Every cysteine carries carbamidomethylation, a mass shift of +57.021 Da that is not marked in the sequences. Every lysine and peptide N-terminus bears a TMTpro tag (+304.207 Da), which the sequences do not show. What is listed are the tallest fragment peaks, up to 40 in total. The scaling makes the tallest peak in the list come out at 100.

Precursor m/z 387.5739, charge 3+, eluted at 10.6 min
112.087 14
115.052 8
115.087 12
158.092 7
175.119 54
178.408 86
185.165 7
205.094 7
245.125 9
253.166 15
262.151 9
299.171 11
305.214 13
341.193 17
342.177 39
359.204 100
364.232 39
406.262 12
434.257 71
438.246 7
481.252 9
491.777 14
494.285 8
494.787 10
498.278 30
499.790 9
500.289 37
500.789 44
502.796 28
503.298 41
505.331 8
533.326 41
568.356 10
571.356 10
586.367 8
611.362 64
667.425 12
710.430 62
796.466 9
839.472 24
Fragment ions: [(112.087, "Imm-R-NH3"), (158.092, "y1-NH3"), (175.119, "y1"), (245.125, "y2-NH3"), (262.151, "y2"), (305.214, "whole tag"), (341.193, "y3-H2O"), (342.177, "y3-NH3"), (359.204, "y3"), (364.232, "y6(2+)"), (406.262, "a1"), (434.257, "b1"), (498.278, "y4-NH3"), (505.331, "a2"), (533.326, "b2"), (611.362, "y5-NH3"), (710.430, "y6-NH3")]
Peptide call: EVLRPSR, very high, 99%
Mods: only the fixed ones | Formula: C44[13C]7H90N14[15N]2O14 | Calculated mass: 1159.6998 Da | Precursor error: +0.1 ppm | Source protein: Probable RNA polymerase II nuclear localization protein SLC7A6OS (SLC7A6OS, Q96CW6) | Protein positions: 74-80 | Species: Homo sapiens | Precursor neutral mass: 1159.700 Da

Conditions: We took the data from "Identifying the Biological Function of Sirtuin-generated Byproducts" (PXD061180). Material from Homo sapiens was analysed. Experimental condition: strain: HCT116; material: cell lysate; extract: soluble fraction after 48-58 °C heat gradient; multiplexed treatments: water control, O-acetyl-ADP-ribose, ADP-ribose, nicotinamide, NAD, AMP (1 mM each). The protease used was trypsin. How were the spectra acquired? On Orbitrap Fusion Lumos, using HCD.